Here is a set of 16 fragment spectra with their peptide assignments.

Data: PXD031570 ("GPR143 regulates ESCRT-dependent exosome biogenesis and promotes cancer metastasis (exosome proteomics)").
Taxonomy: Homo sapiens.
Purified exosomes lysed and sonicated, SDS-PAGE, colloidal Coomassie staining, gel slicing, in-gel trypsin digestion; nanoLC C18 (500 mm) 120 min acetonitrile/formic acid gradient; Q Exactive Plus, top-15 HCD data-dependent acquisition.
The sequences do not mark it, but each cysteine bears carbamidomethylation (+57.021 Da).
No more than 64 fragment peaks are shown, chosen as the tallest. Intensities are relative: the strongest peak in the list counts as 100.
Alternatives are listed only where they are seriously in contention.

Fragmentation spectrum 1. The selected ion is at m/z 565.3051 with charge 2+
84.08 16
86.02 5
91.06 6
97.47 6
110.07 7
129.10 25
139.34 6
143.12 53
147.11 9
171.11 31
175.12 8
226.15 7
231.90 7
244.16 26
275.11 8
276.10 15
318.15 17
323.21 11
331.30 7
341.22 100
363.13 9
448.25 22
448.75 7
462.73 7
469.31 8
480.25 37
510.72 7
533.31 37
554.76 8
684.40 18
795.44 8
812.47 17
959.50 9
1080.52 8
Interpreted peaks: 147.11 = y1 +K, 244.16 = y2 +P, 341.22 = y3 +P, 469.31 = y4 +K, 684.40 = y6 +SQ, 812.47 = y7 +Q, 959.50 = y8 +M(+15.99), 480.25 = y8²⁺, 171.11 = b2 +AV, 318.15 = b3 +M(+15.99), 129.10 = y1-H2O, 226.15 = y2-H2O, 323.21 = y3-H2O, 795.44 = y7-NH3, 448.25 = y8-CH4SO²⁺, 143.12 = a2, 533.31 = parent-CH4SO²⁺, 276.10 = int. M(+15.99)Q, 363.13 = int. M(+15.99)QS, 84.08 = K-NH3 immonium
Best candidate: AVM(+15.99)QSQKPPK, probability 0.99

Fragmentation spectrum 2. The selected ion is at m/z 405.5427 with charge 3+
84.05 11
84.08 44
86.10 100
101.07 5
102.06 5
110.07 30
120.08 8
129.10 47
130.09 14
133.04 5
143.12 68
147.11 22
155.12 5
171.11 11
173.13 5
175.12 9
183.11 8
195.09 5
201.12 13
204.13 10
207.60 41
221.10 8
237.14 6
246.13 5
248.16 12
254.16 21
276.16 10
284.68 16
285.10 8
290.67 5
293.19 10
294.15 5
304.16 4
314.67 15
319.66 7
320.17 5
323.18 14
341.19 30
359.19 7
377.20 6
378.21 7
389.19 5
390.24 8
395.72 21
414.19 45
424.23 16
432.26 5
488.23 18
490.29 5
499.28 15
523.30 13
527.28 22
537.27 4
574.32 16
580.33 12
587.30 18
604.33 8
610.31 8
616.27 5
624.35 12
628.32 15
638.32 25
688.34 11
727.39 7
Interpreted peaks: 147.11 = y1 +K, 204.13 = y2 +G, 341.19 = y3 +H, 488.23 = y4 +M(+15.99), 587.30 = y5 +V, 294.15 = y5²⁺, 688.34 = y6 +T, 254.16 = b2 +RP, 414.19 = b3 +C, 207.60 = b3²⁺, 527.28 = b4 +L, 628.32 = b5 +T, 314.67 = b5²⁺, 727.39 = b6 +V, 129.10 = y1-H2O, 130.09 = y1-NH3, 323.18 = y3-H2O, 424.23 = y4-CH4SO, 523.30 = y5-CH4SO, 624.35 = y6-CH4SO, 237.14 = b2-NH3, 610.31 = b5-H2O, 499.28 = a4, 173.13 = int. TV-CO, 183.11 = int. TV-H2O, 195.09 = int. HG, 201.12 = int. TV, 285.10 = int. M(+15.99)H, 84.08 = K-NH3 immonium, 86.10 = L/I immonium, 110.07 = H immonium, 133.04 = C(cam) immonium
Best candidate: RPCLTVM(+15.99)HGK, probability 0.99

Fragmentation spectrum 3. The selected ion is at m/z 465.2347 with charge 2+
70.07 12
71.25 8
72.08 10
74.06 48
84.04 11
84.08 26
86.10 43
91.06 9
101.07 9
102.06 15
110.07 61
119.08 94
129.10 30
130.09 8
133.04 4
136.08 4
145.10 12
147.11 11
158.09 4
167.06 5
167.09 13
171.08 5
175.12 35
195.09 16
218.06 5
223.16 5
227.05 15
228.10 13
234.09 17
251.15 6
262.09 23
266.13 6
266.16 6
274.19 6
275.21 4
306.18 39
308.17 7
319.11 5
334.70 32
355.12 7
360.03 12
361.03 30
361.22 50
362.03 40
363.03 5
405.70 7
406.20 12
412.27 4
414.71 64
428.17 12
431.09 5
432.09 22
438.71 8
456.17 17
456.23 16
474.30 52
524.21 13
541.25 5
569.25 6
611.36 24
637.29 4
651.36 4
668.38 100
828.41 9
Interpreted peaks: 175.12 = y1 +R, 274.19 = y2 +V, 361.22 = y3 +S, 474.30 = y4 +I, 611.36 = y5 +H, 306.18 = y5²⁺, 668.38 = y6 +G, 334.70 = y6²⁺, 828.41 = y7 +C, 414.71 = y7²⁺, 262.09 = b2 +TC, 319.11 = b3 +G, 456.17 = b4 +H, 569.25 = b5 +I, 158.09 = y1-NH3, 651.36 = y6-NH3, 405.70 = y7-H2O²⁺, 406.20 = y7-NH3²⁺, 74.06 = a1, 234.09 = a2, 428.17 = a4, 541.25 = a5, 456.23 = parent-H2O²⁺, 167.09 = int. GH-CO, 195.09 = int. GH, 218.06 = int. CG, 223.16 = int. HI-CO, 251.15 = int. HI, 308.17 = int. GHI, 355.12 = int. CGH, 72.08 = V immonium, 86.10 = L/I immonium, 110.07 = H immonium, 133.04 = C(cam) immonium
Best candidate: TCGHISVR, probability 0.99

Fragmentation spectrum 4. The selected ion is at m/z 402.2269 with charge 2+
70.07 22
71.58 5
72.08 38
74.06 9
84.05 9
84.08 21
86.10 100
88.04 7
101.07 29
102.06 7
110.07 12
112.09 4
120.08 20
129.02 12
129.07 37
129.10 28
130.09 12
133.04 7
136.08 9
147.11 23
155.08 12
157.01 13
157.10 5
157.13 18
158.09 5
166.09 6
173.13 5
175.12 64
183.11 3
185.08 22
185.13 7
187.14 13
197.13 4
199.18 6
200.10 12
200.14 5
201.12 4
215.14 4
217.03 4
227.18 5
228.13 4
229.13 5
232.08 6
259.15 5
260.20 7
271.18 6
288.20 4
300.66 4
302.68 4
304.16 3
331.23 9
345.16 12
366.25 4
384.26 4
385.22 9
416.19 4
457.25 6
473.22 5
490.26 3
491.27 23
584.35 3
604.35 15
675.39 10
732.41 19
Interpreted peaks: 147.11 = y1 +K, 260.20 = y2 +I, 331.23 = y3 +A, 491.27 = y4 +C, 604.35 = y5 +L, 302.68 = y5²⁺, 675.39 = y6 +A, 732.41 = y7 +G, 129.07 = b2 +AG, 200.10 = b3 +A, 473.22 = b5 +LC, 129.10 = y1-H2O, 130.09 = y1-NH3, 101.07 = a2, 345.16 = int. ALC, 416.19 = int. ALCA, 84.08 = K-NH3 immonium, 86.10 = L/I immonium, 133.04 = C(cam) immonium
Best candidate: AGALCAIK, probability 0.99

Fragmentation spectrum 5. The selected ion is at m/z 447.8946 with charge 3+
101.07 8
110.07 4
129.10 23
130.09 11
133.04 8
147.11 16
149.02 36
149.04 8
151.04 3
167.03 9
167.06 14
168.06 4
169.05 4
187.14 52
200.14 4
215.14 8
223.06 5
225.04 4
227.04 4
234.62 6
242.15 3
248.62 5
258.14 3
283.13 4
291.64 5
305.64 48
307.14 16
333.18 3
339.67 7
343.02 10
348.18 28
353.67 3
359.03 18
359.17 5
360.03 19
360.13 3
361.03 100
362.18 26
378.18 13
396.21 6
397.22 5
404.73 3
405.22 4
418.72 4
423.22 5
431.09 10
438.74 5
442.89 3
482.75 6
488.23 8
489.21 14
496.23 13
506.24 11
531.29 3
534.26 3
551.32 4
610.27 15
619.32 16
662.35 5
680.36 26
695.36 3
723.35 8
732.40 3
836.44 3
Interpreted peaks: 147.11 = y1 +K, 307.14 = y2 +C, 378.18 = y3 +A, 506.24 = y4 +Q, 619.32 = y5 +L, 732.40 = y6 +L, 359.17 = b3 +SDR, 496.23 = b4 +H, 248.62 = b4²⁺, 610.27 = b5 +N, 305.64 = b5²⁺, 723.35 = b6 +L, 362.18 = b6²⁺, 836.44 = b7 +L, 418.72 = b7²⁺, 482.75 = b8²⁺ +Q, 129.10 = y1-H2O, 130.09 = y1-NH3, 488.23 = y4-H2O, 489.21 = y4-NH3, 353.67 = b6-NH3²⁺, 695.36 = a6, 360.13 = int. QAC, 101.07 = Q immonium, 110.07 = H immonium, 133.04 = C(cam) immonium
Best candidate: SDRHNLLQACK, probability 0.99

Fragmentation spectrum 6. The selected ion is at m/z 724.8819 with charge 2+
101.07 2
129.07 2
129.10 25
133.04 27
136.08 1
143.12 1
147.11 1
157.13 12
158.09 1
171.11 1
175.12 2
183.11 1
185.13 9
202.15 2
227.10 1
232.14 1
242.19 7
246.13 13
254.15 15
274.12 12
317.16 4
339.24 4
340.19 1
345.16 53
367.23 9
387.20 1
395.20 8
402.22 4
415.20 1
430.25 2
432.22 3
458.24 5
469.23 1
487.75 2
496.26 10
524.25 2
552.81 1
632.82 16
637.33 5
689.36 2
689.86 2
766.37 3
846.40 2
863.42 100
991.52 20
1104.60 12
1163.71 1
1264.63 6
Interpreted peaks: 175.12 = y1 +R, 232.14 = y2 +G, 395.20 = y3 +Y, 524.25 = y4 +E, 637.33 = y5 +I, 766.37 = y6 +E, 863.42 = y7 +P, 432.22 = y7²⁺, 991.52 = y8 +K, 496.26 = y8²⁺, 1104.60 = y9 +L, 552.81 = y9²⁺, 1264.63 = y10 +C, 632.82 = y10²⁺, 689.36 = y11²⁺ +L, 185.13 = b2 +AL, 345.16 = b3 +C, 458.24 = b4 +L, 158.09 = y1-NH3, 846.40 = y7-NH3, 487.75 = y8-NH3²⁺, 157.13 = a2, 317.16 = a3, 430.25 = a4, 227.10 = int. PE, 242.19 = int. LK, 246.13 = int. LC-CO, 274.12 = int. LC, 339.24 = int. LKP, 340.19 = int. PEI, 387.20 = int. LCL, 402.22 = int. CLK, 469.23 = int. PEIE, 133.04 = C(cam) immonium, 136.08 = Y immonium, 689.86 = y11²⁺ M+1
Best candidate: ALCLKPEIEYGR, probability 0.99

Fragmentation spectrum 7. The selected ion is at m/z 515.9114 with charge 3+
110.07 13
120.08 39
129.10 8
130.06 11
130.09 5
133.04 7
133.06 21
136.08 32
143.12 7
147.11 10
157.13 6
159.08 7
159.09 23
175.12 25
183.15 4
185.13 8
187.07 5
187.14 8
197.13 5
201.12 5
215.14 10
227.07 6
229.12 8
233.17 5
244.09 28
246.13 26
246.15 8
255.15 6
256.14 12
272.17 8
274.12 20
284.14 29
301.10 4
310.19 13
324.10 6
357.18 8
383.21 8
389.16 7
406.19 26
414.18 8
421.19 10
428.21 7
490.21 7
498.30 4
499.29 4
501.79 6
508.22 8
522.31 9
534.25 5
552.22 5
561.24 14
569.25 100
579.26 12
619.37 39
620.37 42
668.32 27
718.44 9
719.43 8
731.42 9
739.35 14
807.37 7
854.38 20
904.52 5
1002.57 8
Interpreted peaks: 175.12 = y1 +R, 246.15 = y2 +A, 406.19 = y3 +C, 569.25 = y4 +Y, 668.32 = y5 +V, 739.35 = y6 +A, 854.38 = y7 +D, 274.12 = b2 +CI, 421.19 = b3 +F, 508.22 = b4 +S, 579.26 = b5 +A, 807.37 = b7 +ID, 389.16 = y3-NH3, 552.22 = y4-NH3, 490.21 = b4-H2O, 561.24 = b5-H2O, 133.04 = a1, 246.13 = a2, 157.13 = int. AI-CO, 159.08 = int. SA, 185.13 = int. AI, 187.07 = int. DA, 201.12 = int. ID-CO, 229.12 = int. ID, 324.10 = int. YC, 120.08 = F immonium, 136.08 = Y immonium
Best candidate: CIFSAIDAVYCAR, probability 0.99

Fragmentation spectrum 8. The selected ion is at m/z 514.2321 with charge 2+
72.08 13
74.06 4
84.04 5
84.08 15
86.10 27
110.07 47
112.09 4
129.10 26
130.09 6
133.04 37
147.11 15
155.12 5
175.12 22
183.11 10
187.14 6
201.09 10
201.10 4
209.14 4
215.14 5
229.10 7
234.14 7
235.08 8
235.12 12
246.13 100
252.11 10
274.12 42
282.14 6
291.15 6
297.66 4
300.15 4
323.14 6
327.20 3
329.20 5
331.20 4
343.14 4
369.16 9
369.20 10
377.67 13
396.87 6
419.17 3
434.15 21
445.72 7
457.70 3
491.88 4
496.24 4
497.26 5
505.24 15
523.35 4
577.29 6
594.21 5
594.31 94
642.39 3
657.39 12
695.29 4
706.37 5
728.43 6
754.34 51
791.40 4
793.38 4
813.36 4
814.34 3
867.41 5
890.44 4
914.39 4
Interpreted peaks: 175.12 = y1 +R, 369.20 = y3 +GH, 497.26 = y4 +Q, 594.31 = y5 +P, 297.66 = y5²⁺, 754.34 = y6 +C, 377.67 = y6²⁺, 274.12 = b2 +CL, 434.15 = b3 +C, 577.29 = y5-NH3, 369.16 = y6-NH3²⁺, 133.04 = a1, 246.13 = a2, 323.14 = int. QGH, 84.04 = Q-NH3 immonium, 86.10 = L/I immonium, 110.07 = H immonium, 112.09 = R-NH3 immonium
Best candidate: CLCPQGHR, probability 0.99

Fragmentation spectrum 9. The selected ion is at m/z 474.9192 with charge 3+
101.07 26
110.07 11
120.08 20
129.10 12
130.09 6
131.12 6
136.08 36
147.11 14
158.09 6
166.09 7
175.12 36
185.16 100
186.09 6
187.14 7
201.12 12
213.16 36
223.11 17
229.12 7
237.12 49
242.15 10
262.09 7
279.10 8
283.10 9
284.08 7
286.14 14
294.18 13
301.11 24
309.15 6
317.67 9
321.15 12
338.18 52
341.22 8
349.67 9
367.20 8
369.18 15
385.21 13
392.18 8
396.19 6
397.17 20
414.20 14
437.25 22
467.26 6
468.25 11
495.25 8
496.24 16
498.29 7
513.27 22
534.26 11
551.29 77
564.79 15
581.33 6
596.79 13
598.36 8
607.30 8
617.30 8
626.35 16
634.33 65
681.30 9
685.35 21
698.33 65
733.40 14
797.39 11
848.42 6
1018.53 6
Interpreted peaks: 175.12 = y1 +R, 338.18 = y2 +Y, 437.25 = y3 +V, 551.29 = y4 +N, 698.33 = y5 +M(+15.99), 349.67 = y5²⁺, 797.39 = y6 +V, 213.16 = b2 +VL, 341.22 = b3 +Q, 513.27 = b5 +GD, 626.35 = b6 +L, 158.09 = y1-NH3, 321.15 = y2-NH3, 534.26 = y4-NH3, 634.33 = y5-CH4SO, 681.30 = y5-NH3, 317.67 = y5-CH4SO²⁺, 733.40 = y6-CH4SO, 1018.53 = y9-CH4SO, 596.79 = y10-H2O²⁺, 495.25 = b5-H2O, 496.24 = b5-NH3, 185.16 = a2, 598.36 = a6, 186.09 = int. QG, 201.12 = int. DL-CO, 229.12 = int. DL, 242.15 = int. LQ, 262.09 = int. M(+15.99)N, 286.14 = int. GDL, 301.11 = int. QGD, 385.21 = int. GDLV, 414.20 = int. LQGD, 101.07 = Q immonium, 136.08 = Y immonium
Best candidate: VLQGDLVM(+15.99)NVYR, probability 0.99

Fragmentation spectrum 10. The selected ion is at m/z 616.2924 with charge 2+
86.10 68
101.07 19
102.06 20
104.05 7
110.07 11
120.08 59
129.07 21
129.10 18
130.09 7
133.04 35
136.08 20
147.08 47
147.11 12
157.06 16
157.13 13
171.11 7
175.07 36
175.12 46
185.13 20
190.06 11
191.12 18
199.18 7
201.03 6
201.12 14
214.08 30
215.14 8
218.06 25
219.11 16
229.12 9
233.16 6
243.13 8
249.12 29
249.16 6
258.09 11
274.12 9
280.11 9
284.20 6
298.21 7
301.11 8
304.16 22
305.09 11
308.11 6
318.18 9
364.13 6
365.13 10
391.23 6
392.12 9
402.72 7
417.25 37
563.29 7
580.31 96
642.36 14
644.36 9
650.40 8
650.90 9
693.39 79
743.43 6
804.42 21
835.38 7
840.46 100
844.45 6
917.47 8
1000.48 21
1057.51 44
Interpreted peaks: 175.12 = y1 +R, 304.16 = y2 +E, 417.25 = y3 +L, 580.31 = y4 +Y, 693.39 = y5 +L, 840.46 = y6 +F, 1000.48 = y7 +C, 1057.51 = y8 +G, 175.07 = b2 +SS, 392.12 = b4 +GC, 157.06 = b2-H2O, 214.08 = b3-H2O, 147.08 = a2, 364.13 = a4, 190.06 = int. GC-CO, 215.14 = int. LE-CO, 218.06 = int. GC, 243.13 = int. LE, 280.11 = int. CF-CO, 305.09 = int. SGC, 308.11 = int. CF, 365.13 = int. GCF, 86.10 = L/I immonium, 102.06 = E immonium, 120.08 = F immonium, 133.04 = C(cam) immonium, 136.08 = Y immonium
Best candidate: SSGCFLYLER, probability 0.99

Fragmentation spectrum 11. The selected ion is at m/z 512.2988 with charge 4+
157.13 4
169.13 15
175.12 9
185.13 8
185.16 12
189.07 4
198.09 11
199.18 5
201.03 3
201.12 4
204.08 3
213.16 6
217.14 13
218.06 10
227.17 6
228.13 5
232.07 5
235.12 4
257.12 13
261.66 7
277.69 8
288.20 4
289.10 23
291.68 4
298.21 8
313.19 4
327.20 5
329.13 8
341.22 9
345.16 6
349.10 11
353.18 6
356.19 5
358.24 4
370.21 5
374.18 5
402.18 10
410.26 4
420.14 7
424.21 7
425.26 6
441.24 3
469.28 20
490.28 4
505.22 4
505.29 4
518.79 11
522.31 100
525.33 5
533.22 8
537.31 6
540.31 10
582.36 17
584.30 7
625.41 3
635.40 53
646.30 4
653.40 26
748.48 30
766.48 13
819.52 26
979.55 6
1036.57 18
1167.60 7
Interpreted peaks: 175.12 = y1 +R, 288.20 = y2 +L, 425.26 = y3 +H, 522.31 = y4 +P, 261.66 = y4²⁺, 635.40 = y5 +L, 748.48 = y6 +I, 819.52 = y7 +A, 410.26 = y7²⁺, 979.55 = y8 +C, 490.28 = y8²⁺, 1036.57 = y9 +G, 518.79 = y9²⁺, 1167.60 = y10 +M, 584.30 = y10²⁺, 213.16 = b2 +IV, 341.22 = b3 +Q, 469.28 = b4 +Q, 582.36 = b5 +I, 653.40 = b6 +A, 766.48 = b7 +I, 505.29 = y4-NH3, 185.16 = a2, 625.41 = a6, 157.13 = int. IA-CO, 185.13 = int. IA, 189.07 = int. MG, 199.18 = int. IL-CO, 204.08 = int. CA-CO, 218.06 = int. GC, 227.17 = int. IL, 228.13 = int. VQ, 232.07 = int. CA, 235.12 = int. PH, 257.12 = int. QQ, 289.10 = int. GCA, 298.21 = int. IAI, 313.19 = int. QIA, 345.16 = int. CAI, 349.10 = int. MGC, 356.19 = int. VQQ, 370.21 = int. QQI, 402.18 = int. GCAI, 420.14 = int. MGCA, 441.24 = int. QQIA
Best candidate: IVQQIAILMGCAILPHLR, probability 0.99

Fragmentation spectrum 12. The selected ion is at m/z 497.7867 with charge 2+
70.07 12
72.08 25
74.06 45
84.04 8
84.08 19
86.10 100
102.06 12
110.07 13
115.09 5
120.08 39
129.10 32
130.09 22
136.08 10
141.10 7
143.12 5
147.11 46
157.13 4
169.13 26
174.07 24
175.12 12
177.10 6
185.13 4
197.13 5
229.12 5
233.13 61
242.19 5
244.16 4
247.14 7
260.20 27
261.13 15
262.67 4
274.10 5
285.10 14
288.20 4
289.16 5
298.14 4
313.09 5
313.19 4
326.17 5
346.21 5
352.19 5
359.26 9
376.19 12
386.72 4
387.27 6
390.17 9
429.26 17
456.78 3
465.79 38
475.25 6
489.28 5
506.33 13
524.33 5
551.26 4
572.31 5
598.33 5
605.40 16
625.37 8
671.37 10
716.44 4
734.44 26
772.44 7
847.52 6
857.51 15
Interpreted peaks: 147.11 = y1 +K, 260.20 = y2 +L, 359.26 = y3 +V, 506.33 = y4 +F, 605.40 = y5 +V, 734.44 = y6 +E, 847.52 = y7 +L, 261.13 = b2 +M(+15.99)L, 390.17 = b3 +E, 129.10 = y1-H2O, 130.09 = y1-NH3, 242.19 = y2-H2O, 716.44 = y6-H2O, 197.13 = b2-CH4SO, 326.17 = b3-CH4SO, 572.31 = b5-CH4SO, 671.37 = b6-CH4SO, 233.13 = a2, 465.79 = parent-CH4SO²⁺, 229.12 = int. EV, 247.14 = int. VF, 346.21 = int. VFV, 376.19 = int. EVF, 475.25 = int. EVFV, 72.08 = V immonium, 84.04 = E-H2O immonium, 84.08 = K-NH3 immonium, 86.10 = L/I immonium, 102.06 = E immonium, 120.08 = F immonium
Best candidate: M(+15.99)LEVFVLK, probability 0.99

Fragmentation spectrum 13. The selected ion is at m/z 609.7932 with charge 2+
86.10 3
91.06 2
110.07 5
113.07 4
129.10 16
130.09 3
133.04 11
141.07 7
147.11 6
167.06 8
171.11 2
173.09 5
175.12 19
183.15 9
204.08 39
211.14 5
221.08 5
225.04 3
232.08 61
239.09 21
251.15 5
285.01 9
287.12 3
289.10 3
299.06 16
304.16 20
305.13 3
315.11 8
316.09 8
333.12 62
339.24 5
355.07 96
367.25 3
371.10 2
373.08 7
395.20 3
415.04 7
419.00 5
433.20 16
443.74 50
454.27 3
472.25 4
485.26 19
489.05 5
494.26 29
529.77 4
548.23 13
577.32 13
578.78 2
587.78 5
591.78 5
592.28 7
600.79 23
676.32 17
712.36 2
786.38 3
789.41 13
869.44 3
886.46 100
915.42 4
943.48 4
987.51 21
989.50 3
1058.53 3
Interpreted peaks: 175.12 = y1 +R, 304.16 = y2 +E, 433.20 = y3 +E, 548.23 = y4 +D, 676.32 = y5 +K, 789.41 = y6 +L, 395.20 = y6²⁺, 886.46 = y7 +P, 443.74 = y7²⁺, 987.51 = y8 +T, 494.26 = y8²⁺, 529.77 = y9²⁺ +A, 232.08 = b2 +CA, 333.12 = b3 +T, 786.38 = b7, 915.42 = b8 +E, 869.44 = y7-NH3, 485.26 = y8-H2O²⁺, 315.11 = b3-H2O, 133.04 = a1, 204.08 = a2, 305.13 = a3, 600.79 = parent-H2O²⁺, 173.09 = int. AT, 183.15 = int. PL-CO, 211.14 = int. PL, 339.24 = int. PLK, 454.27 = int. PLKD, 712.36 = int. PLKDEE, 86.10 = L/I immonium
Best candidate: CATPLKDEER, probability 0.99

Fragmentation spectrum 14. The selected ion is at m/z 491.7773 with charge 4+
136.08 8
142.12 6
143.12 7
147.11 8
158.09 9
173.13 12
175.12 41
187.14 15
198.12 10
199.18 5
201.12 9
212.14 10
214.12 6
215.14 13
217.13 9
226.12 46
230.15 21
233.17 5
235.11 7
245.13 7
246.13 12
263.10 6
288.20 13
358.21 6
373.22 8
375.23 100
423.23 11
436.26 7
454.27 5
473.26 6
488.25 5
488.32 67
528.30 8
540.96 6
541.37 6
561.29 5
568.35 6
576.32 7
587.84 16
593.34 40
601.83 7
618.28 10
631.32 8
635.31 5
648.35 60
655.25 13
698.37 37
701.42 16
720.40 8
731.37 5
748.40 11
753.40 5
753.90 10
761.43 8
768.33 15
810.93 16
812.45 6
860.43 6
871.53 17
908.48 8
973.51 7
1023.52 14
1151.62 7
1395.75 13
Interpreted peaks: 175.12 = y1 +R, 288.20 = y2 +L, 375.23 = y3 +S, 488.32 = y4 +I, 648.35 = y5 +C, 761.43 = y6 +L, 1023.52 = y8 +DF, 1151.62 = y9 +K, 576.32 = y9²⁺, 1395.75 = y11 +PF, 698.37 = y11²⁺, 810.93 = y13²⁺ +PQ, 540.96 = y13³⁺, 215.14 = b2 +LT, 568.35 = b5 +KPQ, 528.30 = b9²⁺, 601.83 = b10²⁺ +F, 158.09 = y1-NH3, 358.21 = y3-NH3, 631.32 = y5-NH3, 753.40 = y12-H2O²⁺, 753.90 = y12-NH3²⁺, 187.14 = a2, 173.13 = int. IS-CO, 198.12 = int. PQ-CO, 201.12 = int. IS, 212.14 = int. TK-H2O, 217.13 = int. PF-CO, 226.12 = int. PQ, 230.15 = int. TK, 235.11 = int. DF-CO, 245.13 = int. PF, 263.10 = int. DF, 373.22 = int. PFK, 488.25 = int. PFKD, 635.31 = int. PFKDF, 748.40 = int. PFKDFL
Best candidate: LTKPQPFKDFLCISLR selected as M+1, probability 0.99

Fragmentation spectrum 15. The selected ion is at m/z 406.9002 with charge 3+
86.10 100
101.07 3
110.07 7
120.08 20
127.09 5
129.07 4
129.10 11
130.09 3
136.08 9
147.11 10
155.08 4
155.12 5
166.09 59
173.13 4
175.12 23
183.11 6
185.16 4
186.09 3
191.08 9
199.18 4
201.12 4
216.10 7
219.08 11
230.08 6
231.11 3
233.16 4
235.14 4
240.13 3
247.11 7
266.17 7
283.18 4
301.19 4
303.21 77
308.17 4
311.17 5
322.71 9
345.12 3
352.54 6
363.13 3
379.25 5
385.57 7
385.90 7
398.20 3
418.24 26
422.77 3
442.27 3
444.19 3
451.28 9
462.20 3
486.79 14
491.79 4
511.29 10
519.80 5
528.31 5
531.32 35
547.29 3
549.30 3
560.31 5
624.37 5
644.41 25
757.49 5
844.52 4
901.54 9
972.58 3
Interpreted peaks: 175.12 = y1 +R, 303.21 = y2 +K, 418.24 = y3 +D, 531.32 = y4 +L, 266.17 = y4²⁺, 644.41 = y5 +L, 322.71 = y5²⁺, 757.49 = y6 +L, 379.25 = y6²⁺, 844.52 = y7 +S, 422.77 = y7²⁺, 901.54 = y8 +G, 451.28 = y8²⁺, 301.19 = y8³⁺, 972.58 = y9 +A, 486.79 = y9²⁺, 560.31 = y10²⁺ +M(+15.99), 247.11 = b2 +VM(+15.99), 462.20 = b5 +AGS, 442.27 = y8-H2O²⁺, 528.31 = y10-CH4SO²⁺, 183.11 = b2-CH4SO, 311.17 = b4-CH4SO, 398.20 = b5-CH4SO, 444.19 = b5-H2O, 511.29 = b6-CH4SO, 624.37 = b7-CH4SO, 385.57 = parent-CH4SO³⁺, 101.07 = int. AG-CO, 129.07 = int. AG, 173.13 = int. SL-CO, 191.08 = int. M(+15.99)A-CO, 201.12 = int. SL, 216.10 = int. AGS, 219.08 = int. M(+15.99)A, 363.13 = int. M(+15.99)AGS, 86.10 = L/I immonium, 385.90 = parent-CH4SO³⁺ M+1
Best candidate: VM(+15.99)AGSLLLDKR, probability 0.99

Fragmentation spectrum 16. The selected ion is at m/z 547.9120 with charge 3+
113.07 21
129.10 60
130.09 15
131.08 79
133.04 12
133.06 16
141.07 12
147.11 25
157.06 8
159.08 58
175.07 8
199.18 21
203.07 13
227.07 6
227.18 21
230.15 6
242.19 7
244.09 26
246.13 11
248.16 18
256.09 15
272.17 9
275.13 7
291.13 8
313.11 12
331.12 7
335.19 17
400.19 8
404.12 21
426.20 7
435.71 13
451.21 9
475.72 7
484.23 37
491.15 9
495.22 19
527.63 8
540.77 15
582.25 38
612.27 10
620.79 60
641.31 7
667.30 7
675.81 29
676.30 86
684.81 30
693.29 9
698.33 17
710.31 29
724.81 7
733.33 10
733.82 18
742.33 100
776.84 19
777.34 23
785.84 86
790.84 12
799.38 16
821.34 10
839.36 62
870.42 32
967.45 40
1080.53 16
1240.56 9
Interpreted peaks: 147.11 = y1 +K, 248.16 = y2 +T, 335.19 = y3 +S, 495.22 = y4 +C, 582.25 = y5 +S, 710.31 = y6 +Q, 839.36 = y7 +E, 967.45 = y8 +K, 484.23 = y8²⁺, 1080.53 = y9 +L, 540.77 = y9²⁺, 1240.56 = y10 +C, 620.79 = y10²⁺, 684.81 = y11²⁺ +Q, 742.33 = y12²⁺ +D, 785.84 = y13²⁺ +S, 159.08 = b2 +AS, 129.10 = y1-H2O, 130.09 = y1-NH3, 230.15 = y2-H2O, 693.29 = y6-NH3, 821.34 = y7-H2O, 475.72 = y8-NH3²⁺, 612.27 = y10-NH3²⁺, 675.81 = y11-H2O²⁺, 676.30 = y11-NH3²⁺, 733.82 = y12-NH3²⁺, 776.84 = y13-H2O²⁺, 777.34 = y13-NH3²⁺, 141.07 = b2-H2O, 256.09 = b3-H2O, 131.08 = a2, 175.07 = int. SD-CO, 203.07 = int. SD, 242.19 = int. LK, 244.09 = int. DQ, 313.11 = int. SDQ-H2O, 331.12 = int. SDQ, 404.12 = int. DQC, 491.15 = int. SDQC, 133.04 = C(cam) immonium
Best candidate: ASDQCLKEQSCSTK, probability 0.99